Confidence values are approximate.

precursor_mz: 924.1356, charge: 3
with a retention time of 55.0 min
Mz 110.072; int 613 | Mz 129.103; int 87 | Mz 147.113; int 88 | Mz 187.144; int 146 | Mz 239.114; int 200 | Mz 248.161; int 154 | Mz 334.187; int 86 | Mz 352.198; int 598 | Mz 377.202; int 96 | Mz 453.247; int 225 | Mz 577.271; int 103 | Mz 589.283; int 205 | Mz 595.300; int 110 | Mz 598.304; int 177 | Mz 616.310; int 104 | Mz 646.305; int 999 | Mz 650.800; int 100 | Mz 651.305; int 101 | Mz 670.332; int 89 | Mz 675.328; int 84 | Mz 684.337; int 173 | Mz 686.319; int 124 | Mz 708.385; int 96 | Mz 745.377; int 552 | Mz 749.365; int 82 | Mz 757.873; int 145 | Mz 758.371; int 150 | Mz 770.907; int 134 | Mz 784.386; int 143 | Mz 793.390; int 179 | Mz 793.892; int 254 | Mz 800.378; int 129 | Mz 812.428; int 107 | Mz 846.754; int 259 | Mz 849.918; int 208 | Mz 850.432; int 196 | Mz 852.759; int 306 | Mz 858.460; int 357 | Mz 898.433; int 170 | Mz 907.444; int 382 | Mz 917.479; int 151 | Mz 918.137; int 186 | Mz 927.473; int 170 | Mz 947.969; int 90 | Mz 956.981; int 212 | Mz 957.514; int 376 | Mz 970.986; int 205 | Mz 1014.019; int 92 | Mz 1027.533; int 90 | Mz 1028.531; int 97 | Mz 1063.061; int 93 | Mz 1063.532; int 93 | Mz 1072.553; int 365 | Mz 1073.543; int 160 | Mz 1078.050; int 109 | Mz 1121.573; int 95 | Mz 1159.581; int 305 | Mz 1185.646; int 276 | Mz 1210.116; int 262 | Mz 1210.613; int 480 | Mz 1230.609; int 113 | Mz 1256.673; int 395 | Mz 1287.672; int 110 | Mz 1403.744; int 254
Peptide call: TLHTYTLSPSEHFALDVIVGPDETK
Probability: 0.99
Elemental formula: C125H192N30O41
Precursor mass error: -0.4 ppm
Explained intensity: 85%
Cleavages seen: 20 of 24
Species: Homo sapiens
Order taken from the database: T1-L2, P9-E11, P21-D22
Explained peaks: 147.113 -> y1 +K | 248.161 -> y2 +T | 377.202 -> y3 +E | 589.283 -> y5 +PD | 646.305 -> y6 +G | 745.377 -> y7 +V | 858.460 -> y8 +I | 957.514 -> y9 +V | 1072.553 -> y10 +D | 1185.646 -> y11 +L | 1256.673 -> y12 +A | 1403.744 -> y13 +F | 770.907 -> y14++ +H | 927.473 -> y17++ +PSE | 970.986 -> y18++ +S | 1027.533 -> y19++ +L | 1078.050 -> y20++ +T | 1159.581 -> y21++ +Y | 1210.116 -> y22++ +T | 852.759 -> y23+++ +H | 352.198 -> b3 +TLH | 453.247 -> b4 +T | 616.310 -> b5 +Y | 917.479 -> b8 +TLS | 1230.609 -> b11 +PSE | 684.337 -> b12++ +H | 757.873 -> b13++ +F | 793.390 -> b14++ +A | 849.918 -> b15++ +L | 907.444 -> b16++ +D | 956.981 -> b17++ +V | 1063.061 -> b19++ +IV | 129.103 -> y1-H2O | 334.187 -> b3-H2O | 598.304 -> b5-H2O | 812.428 -> b7-H2O | 675.328 -> b12-H2O++ | 784.386 -> b14-H2O++ | 898.433 -> b16-H2O++ | 947.969 -> b17-H2O++ | 187.144 -> a2 | 918.137 -> prec-H2O+++ | 239.114 -> internal HT | 110.072 -> imm. H | 758.371 -> b13++ isotope | 793.892 -> b14++ isotope | 1210.613 -> y22++ isotope

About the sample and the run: The origin of the sample is Homo sapiens. Fragmented using HCD.